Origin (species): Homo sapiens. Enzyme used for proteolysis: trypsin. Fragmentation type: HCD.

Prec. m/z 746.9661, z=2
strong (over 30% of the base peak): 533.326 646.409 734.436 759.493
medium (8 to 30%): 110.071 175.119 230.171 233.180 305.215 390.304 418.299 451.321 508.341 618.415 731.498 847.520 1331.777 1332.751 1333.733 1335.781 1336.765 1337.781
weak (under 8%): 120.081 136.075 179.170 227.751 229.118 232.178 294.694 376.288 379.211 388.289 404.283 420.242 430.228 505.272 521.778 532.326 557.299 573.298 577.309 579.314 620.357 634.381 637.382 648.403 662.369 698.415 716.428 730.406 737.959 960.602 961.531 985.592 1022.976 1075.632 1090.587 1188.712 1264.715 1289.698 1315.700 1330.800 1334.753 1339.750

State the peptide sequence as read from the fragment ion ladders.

Precursor: m/z 746.9661; charge: 2+; neutral mass: 1491.918 Da.

In the y series, reading runs from the C-terminus and begins at water plus a proton (19.018):
y1 451.321: +432.303 = K(+304.21)
y2 508.341: +57.020 = G
y3 637.382: +129.041 = E
y4 734.436: +97.054 = P
y5 847.520: +113.084 = L/I
y6 960.602: +113.082 = L/I
y7 1075.632: +115.030 = D
Step from the final y ion to the whole peptide (MH+): 417.29 = L/I with the terminal +304.21

b series from the N-terminal end, starting value H+ (1.007):
b1 418.299: +417.292 = L/I with the terminal +304.21
b2 533.326: +115.027 = D
b3 646.409: +113.083 = L/I
b4 759.493: +113.084 = L/I
b6 985.592: +226.099 = a gap (could be E + P, in either order)
Step from the last b ion to MH+ less water: 489.32 = a gap (could be G + K(+304.21), in either order)

Peptide matched to the spectrum: [TMTpro]-IDLLPEGK[TMTpro], computed mass 1491.916 Da. The mass differences alone cannot distinguish L from I.

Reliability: 0.99
Identified fragments:
m/z 451.321: y1 +K[TMTpro]
m/z 508.341: y2 +G
m/z 637.382: y3 +E
m/z 734.436: y4 +P
m/z 847.520: y5 +L
m/z 960.602: y6 +L
m/z 1075.632: y7 +D
m/z 418.299: b1 +[TMTpro]-I
m/z 533.326: b2 +D
m/z 646.409: b3 +L
m/z 759.493: b4 +L
m/z 985.592: b6 +PE
m/z 620.357: y3-NH3
m/z 716.428: y4-H2O
m/z 390.304: a1
m/z 618.415: a3
m/z 731.498: a4
m/z 737.959: p-H2O^2
m/z 229.118: internal-DL
m/z 305.215: intact tag